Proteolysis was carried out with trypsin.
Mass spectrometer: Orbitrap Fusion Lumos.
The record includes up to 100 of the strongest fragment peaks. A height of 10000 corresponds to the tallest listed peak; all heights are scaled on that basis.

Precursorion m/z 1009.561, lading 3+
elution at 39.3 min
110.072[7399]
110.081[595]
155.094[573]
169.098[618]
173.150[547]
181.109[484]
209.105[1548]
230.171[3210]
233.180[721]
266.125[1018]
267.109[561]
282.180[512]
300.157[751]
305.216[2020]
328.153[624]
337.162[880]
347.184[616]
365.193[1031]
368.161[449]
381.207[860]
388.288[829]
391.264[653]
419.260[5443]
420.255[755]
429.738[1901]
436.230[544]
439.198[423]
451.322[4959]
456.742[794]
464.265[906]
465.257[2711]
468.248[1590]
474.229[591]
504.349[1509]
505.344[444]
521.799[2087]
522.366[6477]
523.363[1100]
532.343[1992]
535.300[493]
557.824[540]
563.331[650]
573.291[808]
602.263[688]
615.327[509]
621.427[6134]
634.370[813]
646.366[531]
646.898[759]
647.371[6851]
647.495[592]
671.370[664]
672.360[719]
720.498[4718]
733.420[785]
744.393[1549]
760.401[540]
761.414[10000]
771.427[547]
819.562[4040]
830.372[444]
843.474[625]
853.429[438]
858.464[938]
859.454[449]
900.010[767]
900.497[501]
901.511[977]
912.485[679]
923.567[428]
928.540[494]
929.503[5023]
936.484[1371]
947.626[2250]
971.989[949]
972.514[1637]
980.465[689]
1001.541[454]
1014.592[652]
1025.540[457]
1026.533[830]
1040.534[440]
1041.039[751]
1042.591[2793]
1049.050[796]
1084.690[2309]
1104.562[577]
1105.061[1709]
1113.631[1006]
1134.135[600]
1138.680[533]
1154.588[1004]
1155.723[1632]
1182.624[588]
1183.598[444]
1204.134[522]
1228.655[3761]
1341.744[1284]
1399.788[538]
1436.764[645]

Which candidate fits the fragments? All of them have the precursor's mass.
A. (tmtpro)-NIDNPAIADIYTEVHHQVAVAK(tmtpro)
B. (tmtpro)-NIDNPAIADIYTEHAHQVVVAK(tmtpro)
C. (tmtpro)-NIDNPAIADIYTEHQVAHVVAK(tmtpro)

It is B, (tmtpro)-NIDNPAIADIYTEHAHQVVVAK(tmtpro).

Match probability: 0.99
Labelled peaks: 110.07 imm(H), 169.10 int(PA), 181.11 int(HA-CO), 209.11 int(HA), 266.13 int(HQ), 267.11 int(EH), 300.16 int(IAD), 305.22 whole tag, 337.16 int(AHQ), 365.19 int(HQV), 368.16 int(TEH), 391.26 a1, 419.26 b1, 436.23 int(AHQV), 439.20 int(TEHA), 451.32 y1, 464.27 int(HQVV), 468.25 int(PAIAD), 504.35 a2, 522.37 y2, 532.34 b2, 621.43 y3, 646.90 y9²⁺, 647.37 b3, 720.50 y4, 733.42 a4, 744.39 b4-NH3, 761.41 b4, 819.56 y5, 843.47 y12²⁺, 858.46 b5, 900.01 y13²⁺, 901.51 a6, 912.49 b6-NH3, 929.50 b6, 936.48 b14²⁺, 947.63 y6, 971.99 b15²⁺, 1014.59 a7, 1040.53 b16²⁺, 1041.04 b16²⁺ M+1, 1042.59 b7, 1084.69 y7, 1104.56 b17²⁺, 1113.63 b8, 1138.68 y8-NH3, 1155.72 y8, 1228.66 b9, 1341.74 b10